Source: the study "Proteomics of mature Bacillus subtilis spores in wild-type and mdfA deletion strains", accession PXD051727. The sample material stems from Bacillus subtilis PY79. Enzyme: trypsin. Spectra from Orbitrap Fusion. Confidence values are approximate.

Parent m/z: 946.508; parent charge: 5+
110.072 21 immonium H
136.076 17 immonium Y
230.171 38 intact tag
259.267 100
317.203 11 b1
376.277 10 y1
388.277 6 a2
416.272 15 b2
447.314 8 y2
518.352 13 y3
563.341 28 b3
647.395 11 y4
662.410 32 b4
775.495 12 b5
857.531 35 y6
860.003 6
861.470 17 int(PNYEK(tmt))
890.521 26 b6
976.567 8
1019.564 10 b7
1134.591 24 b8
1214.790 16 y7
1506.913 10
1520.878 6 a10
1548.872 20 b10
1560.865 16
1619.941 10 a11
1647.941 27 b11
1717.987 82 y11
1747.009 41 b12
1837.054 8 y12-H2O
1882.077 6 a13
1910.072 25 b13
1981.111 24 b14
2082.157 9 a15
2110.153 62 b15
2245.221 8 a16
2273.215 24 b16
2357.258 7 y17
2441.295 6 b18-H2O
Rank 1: (tmt)-SVFVLDEN(deam)GK(tmt)VVYAEYVSEATNHPNYEK(tmt)PIEAAK(tmt)
P(correct): 0.99
Modifications: a TMT 6/10/11-plex tag on the N-terminus, deamidation on N8, a TMT 6/10/11-plex tag on K10, a TMT 6/10/11-plex tag on K28 and a TMT 6/10/11-plex tag on K34
Explained intensity: 84%
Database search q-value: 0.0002
Source protein: Thiol peroxidase (tpx, P80864)
Protein positions: 130-163
Organism: Bacillus subtilis